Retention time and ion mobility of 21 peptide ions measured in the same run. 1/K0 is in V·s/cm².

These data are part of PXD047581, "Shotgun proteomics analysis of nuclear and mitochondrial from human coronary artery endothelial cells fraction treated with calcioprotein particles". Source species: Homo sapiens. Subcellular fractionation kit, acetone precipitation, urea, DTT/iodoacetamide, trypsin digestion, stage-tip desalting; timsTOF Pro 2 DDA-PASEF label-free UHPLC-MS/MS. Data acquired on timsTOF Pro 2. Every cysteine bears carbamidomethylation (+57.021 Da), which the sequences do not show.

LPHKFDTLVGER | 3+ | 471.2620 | 17.7 min | 0.767
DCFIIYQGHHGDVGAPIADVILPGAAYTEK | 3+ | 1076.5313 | 45.6 min | 1.160
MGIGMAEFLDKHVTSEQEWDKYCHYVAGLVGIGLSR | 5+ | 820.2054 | 50.2 min | 1.000
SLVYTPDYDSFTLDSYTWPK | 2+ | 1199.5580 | 48.6 min | 1.280
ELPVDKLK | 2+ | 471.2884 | 15.2 min | 0.831
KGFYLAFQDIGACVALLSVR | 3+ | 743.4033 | 50.9 min | 1.020
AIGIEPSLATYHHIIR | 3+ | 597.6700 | 29.1 min | 0.867
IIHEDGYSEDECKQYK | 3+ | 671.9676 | 10.2 min | 0.893
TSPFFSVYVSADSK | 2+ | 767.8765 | 37.4 min | 1.034
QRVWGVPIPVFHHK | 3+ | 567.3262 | 28.1 min | 0.835
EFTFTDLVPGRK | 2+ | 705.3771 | 36.0 min | 0.993
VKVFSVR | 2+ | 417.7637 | 12.1 min | 0.788
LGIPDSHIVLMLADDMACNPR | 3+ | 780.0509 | 49.4 min | 1.038
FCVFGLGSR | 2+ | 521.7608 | 34.8 min | 0.834
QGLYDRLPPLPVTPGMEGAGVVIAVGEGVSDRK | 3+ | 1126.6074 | 48.3 min | 1.247
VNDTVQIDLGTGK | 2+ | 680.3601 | 24.4 min | 0.958
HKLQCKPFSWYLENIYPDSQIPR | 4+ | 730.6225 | 39.6 min | 0.884
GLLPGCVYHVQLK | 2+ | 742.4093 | 31.8 min | 1.064
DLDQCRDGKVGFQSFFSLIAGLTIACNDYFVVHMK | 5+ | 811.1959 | 53.8 min | 1.022
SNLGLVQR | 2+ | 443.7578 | 13.9 min | 0.778
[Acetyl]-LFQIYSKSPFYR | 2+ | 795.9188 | 35.2 min | 1.086